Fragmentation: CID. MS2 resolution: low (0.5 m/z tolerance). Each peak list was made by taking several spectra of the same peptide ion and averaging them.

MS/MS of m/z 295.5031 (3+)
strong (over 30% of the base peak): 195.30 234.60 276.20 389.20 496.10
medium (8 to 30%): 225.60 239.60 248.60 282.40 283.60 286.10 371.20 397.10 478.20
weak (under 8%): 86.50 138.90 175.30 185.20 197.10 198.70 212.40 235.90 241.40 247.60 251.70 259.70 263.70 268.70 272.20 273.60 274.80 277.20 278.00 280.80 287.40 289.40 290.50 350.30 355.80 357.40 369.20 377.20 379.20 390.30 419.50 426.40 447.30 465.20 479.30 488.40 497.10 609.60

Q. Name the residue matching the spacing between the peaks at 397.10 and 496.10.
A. The residue mass of valine (V) is 99.07, which matches the gap of 99.00.

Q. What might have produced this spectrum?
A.
1) SHATVITR: highly likely, 95%

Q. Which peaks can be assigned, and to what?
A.
195.30: y(3)++
239.60: b(5)-H2O++
248.60: b(5)++
276.20: y(2)
286.10: y(5)-H2O++
355.80: b(7)++
371.20: y(3)-H2O
389.20: y(3)
390.30: y(3) M+1
397.10: b(4)
478.20: b(5)-H2O
479.30: b(5)-H2O M+1
488.40: y(4)
496.10: b(5)
497.10: b(5) M+1